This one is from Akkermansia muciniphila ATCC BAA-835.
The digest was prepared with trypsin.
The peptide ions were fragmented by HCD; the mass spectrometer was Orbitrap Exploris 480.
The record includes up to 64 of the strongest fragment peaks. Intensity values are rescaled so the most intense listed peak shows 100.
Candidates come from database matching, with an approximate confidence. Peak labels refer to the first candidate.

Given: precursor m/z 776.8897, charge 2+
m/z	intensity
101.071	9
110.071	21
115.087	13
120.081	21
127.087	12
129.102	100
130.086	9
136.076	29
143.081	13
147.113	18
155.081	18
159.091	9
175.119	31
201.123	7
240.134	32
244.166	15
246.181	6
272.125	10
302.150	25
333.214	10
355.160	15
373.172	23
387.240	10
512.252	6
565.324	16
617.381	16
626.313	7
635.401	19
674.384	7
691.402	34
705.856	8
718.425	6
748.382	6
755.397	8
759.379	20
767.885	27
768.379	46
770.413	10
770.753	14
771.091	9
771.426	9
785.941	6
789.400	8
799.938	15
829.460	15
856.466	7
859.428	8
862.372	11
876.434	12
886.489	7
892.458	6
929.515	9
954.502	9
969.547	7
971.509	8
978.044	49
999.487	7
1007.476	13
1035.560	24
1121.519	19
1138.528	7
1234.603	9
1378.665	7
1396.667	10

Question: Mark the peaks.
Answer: 175.119 [y1 +R], 691.402 [y5], 1138.528 [y9], 626.313 [y10(2+) +L], 748.382 [y12(2+) +PF], 155.081 [b2 +GP], 302.150 [b3 +F], 862.372 [b8], 1378.665 [b12], 674.384 [y5-17], 789.400 [y6-17], 876.434 [y7-17], 1007.476 [y8-17], 1121.519 [y9-17], 1234.603 [y10-17], 512.252 [b5-17], 127.087 [a2], 767.885 [precursor-18(2+)], 768.379 [precursor-17(2+)], 120.081 [imm. F]

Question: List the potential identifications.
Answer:
- GPFLNMSDFVNRR (prob. 99%)

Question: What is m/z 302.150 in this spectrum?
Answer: Ion: b3. m/z: 302.150. Corresponds to the first 3 residues (GPF), charge 1+.

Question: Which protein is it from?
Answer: Verru_Chthon cassette protein A (Amuc_0172, B2ULX2), residues 1129 to 1141 (shared; other genes: 1).

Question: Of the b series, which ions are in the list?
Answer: b2, b3, b8 and b12.

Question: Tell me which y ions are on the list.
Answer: y1, y5, y9, y10 and y12.